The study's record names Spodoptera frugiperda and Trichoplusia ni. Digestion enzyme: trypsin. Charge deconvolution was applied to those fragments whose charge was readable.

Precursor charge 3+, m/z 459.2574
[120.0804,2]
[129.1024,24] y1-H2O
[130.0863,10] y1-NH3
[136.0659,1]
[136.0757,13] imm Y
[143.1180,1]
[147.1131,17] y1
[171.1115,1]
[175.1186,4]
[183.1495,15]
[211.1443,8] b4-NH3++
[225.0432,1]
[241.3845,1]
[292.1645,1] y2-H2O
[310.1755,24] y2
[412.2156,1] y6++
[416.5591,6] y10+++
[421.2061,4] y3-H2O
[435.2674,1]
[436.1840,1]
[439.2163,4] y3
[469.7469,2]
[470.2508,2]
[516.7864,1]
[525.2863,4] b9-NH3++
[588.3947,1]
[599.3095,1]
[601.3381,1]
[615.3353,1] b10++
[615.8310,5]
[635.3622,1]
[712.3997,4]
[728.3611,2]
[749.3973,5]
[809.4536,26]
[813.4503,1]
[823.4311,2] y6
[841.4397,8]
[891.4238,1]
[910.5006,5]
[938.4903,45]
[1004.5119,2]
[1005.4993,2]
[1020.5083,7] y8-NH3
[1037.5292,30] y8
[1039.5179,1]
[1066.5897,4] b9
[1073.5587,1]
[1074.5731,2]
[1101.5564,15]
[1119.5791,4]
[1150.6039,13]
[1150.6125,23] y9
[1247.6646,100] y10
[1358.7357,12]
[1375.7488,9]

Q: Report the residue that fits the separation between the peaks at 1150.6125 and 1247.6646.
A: Observed difference: 97.0521. Matching residue: proline (P). Residue mass: 97.0528.

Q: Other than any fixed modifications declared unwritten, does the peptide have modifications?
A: No, there is none to report.

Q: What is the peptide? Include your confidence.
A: {"KPLVDRLDEYK": "99%"}